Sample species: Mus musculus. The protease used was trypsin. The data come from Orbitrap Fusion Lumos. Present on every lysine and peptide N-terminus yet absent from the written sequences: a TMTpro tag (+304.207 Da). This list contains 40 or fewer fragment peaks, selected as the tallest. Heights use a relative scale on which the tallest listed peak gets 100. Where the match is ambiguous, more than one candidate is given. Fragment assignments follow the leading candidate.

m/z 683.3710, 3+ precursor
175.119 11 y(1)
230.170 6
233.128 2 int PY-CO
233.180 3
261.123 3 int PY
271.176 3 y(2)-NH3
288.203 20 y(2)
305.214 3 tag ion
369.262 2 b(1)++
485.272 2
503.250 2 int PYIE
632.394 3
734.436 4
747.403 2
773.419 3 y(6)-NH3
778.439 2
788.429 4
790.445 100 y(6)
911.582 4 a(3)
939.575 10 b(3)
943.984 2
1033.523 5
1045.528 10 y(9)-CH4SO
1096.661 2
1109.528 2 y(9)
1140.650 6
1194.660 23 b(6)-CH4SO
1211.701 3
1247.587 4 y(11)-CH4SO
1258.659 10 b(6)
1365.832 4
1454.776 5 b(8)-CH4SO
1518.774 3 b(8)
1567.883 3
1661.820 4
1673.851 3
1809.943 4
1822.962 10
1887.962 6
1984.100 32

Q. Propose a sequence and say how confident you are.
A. KSDGM[Oxidation]DPYIELR
Posterior probability: 99%

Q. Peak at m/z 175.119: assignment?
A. m/z 175.119 is identified as y(1), representing the last residue (R), charge 1+.

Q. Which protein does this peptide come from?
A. Chemokine subfamily B Cys-X-Cys (Ppbp, Q9EQI5), residues 40 to 51.

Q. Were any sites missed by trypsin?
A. 1; cleavage was missed after K1.

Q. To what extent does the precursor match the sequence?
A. +0.3 ppm, based on a calculated m/z of 683.3708.